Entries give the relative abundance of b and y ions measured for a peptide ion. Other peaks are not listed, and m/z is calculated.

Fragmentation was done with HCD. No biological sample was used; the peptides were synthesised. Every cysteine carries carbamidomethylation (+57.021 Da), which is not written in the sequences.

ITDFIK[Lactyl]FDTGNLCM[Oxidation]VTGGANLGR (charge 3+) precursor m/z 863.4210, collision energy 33
[
745.395|100% <y8+>
644.347|67% <y7+>
844.464|40% <y9+>
477.234|24% <b4+>
587.326|18% <y6+>
330.166|18% <b3+>
991.499|16% <y10+>
175.119|16% <y1+>
232.140|13% <y2+>
790.435|13% <b6+>
459.267|9% <y4+>
590.318|8% <b5+>
215.139|7% <b2+>
345.224|6% <y3+>
530.305|5% <y5+>
937.503|4% <b7+>
1324.642|4% <b11+>
1437.726|4% <b12+>
496.253|1% <y10++>
1052.530|1% <b8+>
719.367|1% <b12++>
]

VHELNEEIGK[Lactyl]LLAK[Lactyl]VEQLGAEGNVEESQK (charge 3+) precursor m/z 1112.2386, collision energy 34
[
1147.523|100% <y11+>
890.421|45% <y8+>
1334.695|45% <b11+>
1221.611|43% <b10+>
964.473|36% <b8+>
1260.607|29% <y12+>
851.389|28% <b7+>
1518.816|27% <b13+>
620.289|27% <y5+>
491.246|26% <y4+>
181.605|26% <y3++>
362.203|25% <y3+>
1019.464|24% <y9+>
366.177|21% <b3+>
1447.779|21% <b12+>
1517.708|21% <y14+>
1090.501|18% <y10+>
147.113|18% <y1+>
1021.495|16% <b9+>
237.135|14% <b2+>
719.357|12% <y6+>
722.347|11% <b6+>
1388.665|9% <y13+>
667.851|9% <b11++>
611.309|7% <b10++>
1616.776|7% <y15+>
1718.932|7% <b14+>
593.304|7% <b5+>
275.171|5% <y2+>
479.261|5% <b4+>
]

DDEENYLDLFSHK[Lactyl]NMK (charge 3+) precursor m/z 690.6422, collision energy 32
[
231.061|100% <b2+>
147.113|90% <y1+>
1076.556|87% <y8+>
816.403|56% <y6+>
596.295|54% <y9++>
592.312|45% <y4+>
652.837|44% <y10++>
482.239|44% <y7++>
1191.583|30% <y9+>
791.390|27% <y12++>
963.472|26% <y7+>
360.104|22% <b3+>
538.781|21% <y8++>
855.911|18% <y13++>
1304.667|14% <y10+>
734.369|14% <y11++>
766.253|13% <b6+>
729.371|11% <y5+>
489.146|8% <b4+>
278.153|8% <y2+>
1467.730|3% <y11+>
]

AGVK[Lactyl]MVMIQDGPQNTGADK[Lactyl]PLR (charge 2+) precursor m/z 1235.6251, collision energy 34
[
585.372|100% <y4+>
1325.681|77% <y12+>
175.119|40% <y1+>
428.250|33% <b4+>
385.256|32% <y3+>
658.359|31% <b6+>
559.291|28% <b5+>
1568.766|23% <y14+>
1440.708|19% <y13+>
1268.659|14% <y11+>
789.400|13% <b7+>
1812.891|13% <y16+>
1043.548|13% <y9+>
929.505|12% <y8+>
1681.850|12% <y15+>
700.399|11% <y5+>
1030.542|9% <b9+>
828.457|9% <y7+>
]

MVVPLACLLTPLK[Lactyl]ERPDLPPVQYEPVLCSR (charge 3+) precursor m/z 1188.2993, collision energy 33
[
231.116|100% <b2+>
175.119|16% <y1+>
330.185|14% <b3+>
771.389|7% <b7+>
1416.755|6% <b24++>
262.151|6% <y2+>
611.359|5% <b6+>
]

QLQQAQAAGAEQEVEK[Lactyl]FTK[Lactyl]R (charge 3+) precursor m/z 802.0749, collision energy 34
[
952.510|100% <y6+>
623.351|69% <y4+>
1051.578|64% <y7+>
823.467|57% <y5+>
476.283|43% <y3+>
175.119|40% <y1+>
1180.621|39% <y8+>
375.235|26% <y2+>
1308.679|21% <y9+>
697.363|14% <b6+>
569.304|14% <b5+>
839.437|13% <b8+>
768.400|12% <b7+>
370.208|12% <b3+>
1096.538|11% <b11+>
242.150|11% <b2+>
967.496|9% <b10+>
1437.722|8% <y10+>
896.458|8% <b9+>
1565.781|7% <y12+>
498.267|5% <b4+>
412.237|5% <y5++>
1018.008|3% <y17++>
1508.759|3% <y11+>
1224.597|3% <b12+>
918.460|2% <y15++>
476.759|2% <y6++>
]

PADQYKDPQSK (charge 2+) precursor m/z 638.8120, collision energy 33
[
1108.527|100% <y9+>
169.097|92% <b2+>
1179.564|85% <y10+>
702.378|61% <y6+>
362.203|38% <y3+>
590.286|21% <y10++>
575.246|17% <b5+>
147.113|15% <y1+>
412.183|5% <b4+>
234.145|4% <y2+>
574.283|3% <y5+>
]

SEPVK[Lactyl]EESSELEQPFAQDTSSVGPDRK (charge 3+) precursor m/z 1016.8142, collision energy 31
[
1318.620|100% <y23++>
1218.562|77% <y22++>
1504.739|61% <y14+>
217.082|60% <b2+>
742.362|54% <b6+>
881.424|53% <y16++>
752.873|52% <y14++>
572.315|49% <y5+>
1002.487|46% <y18++>
515.294|40% <y4+>
314.135|33% <b3+>
1061.522|32% <y10+>
1154.040|29% <y21++>
1089.519|29% <y20++>
423.227|29% <y8++>
1416.680|28% <y25++>
1051.974|24% <b18++>
613.319|24% <b5+>
413.203|24% <b4+>
871.404|23% <b7+>
937.966|21% <y17++>
758.416|21% <y7+>
1046.003|19% <y19++>
473.751|19% <y9++>
1189.581|18% <y11+>
630.813|16% <y12++>
1287.595|10% <b11+>
671.383|8% <y6+>
303.214|8% <y2+>
147.113|8% <y1+>
1260.618|7% <y12+>
930.431|7% <b16++>
946.495|7% <y9+>
418.241|4% <y3+>
821.378|4% <b14++>
379.711|3% <y7++>
994.460|3% <b17++>
531.265|3% <y10++>
816.902|2% <y15++>
845.448|2% <y8+>
1544.696|2% <b13+>
]

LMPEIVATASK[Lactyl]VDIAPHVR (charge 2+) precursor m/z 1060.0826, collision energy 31
[
579.336|100% <y5+>
508.299|95% <y4+>
1436.786|84% <y13+>
692.420|75% <y6+>
1193.664|74% <y10+>
175.119|68% <y1+>
938.020|60% <y17++>
1365.749|58% <y12+>
584.311|48% <b5+>
807.447|45% <y7+>
906.516|43% <y8+>
1535.854|41% <y14+>
1106.632|32% <y9+>
683.378|32% <y12++>
683.380|32% <b6+>
926.502|29% <b9+>
245.132|28% <b2+>
1264.701|28% <y11+>
471.227|28% <b4+>
768.431|22% <y14++>
889.494|19% <y16++>
274.187|19% <y2+>
1013.534|14% <b10+>
754.417|13% <b7+>
973.027|9% <b18++>
714.376|6% <b13++>
1312.718|4% <b12+>
854.963|4% <b16++>
824.973|4% <y15++>
1003.541|3% <y18++>
1945.046|3% <b18+>
1540.829|2% <b14+>
923.493|2% <b17++>
1427.745|2% <b13+>
607.328|2% <b11++>
855.464|1% <b8+>
]

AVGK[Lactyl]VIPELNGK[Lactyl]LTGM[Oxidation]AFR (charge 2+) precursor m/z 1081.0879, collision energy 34
[
1521.773|100% <y13+>
428.250|93% <b4+>
527.319|45% <b5+>
171.113|23% <b2+>
175.119|21% <y1+>
1634.857|16% <y14+>
640.403|12% <b6+>
761.390|10% <y13++>
1068.551|10% <y9+>
698.329|8% <y6+>
1182.594|7% <y10+>
1295.678|7% <y11+>
811.413|7% <y7+>
817.932|6% <y14++>
393.224|6% <y3+>
228.134|5% <b3+>
1733.925|4% <y15+>
1011.529|4% <y8+>
597.281|4% <y5+>
322.187|3% <y2+>
]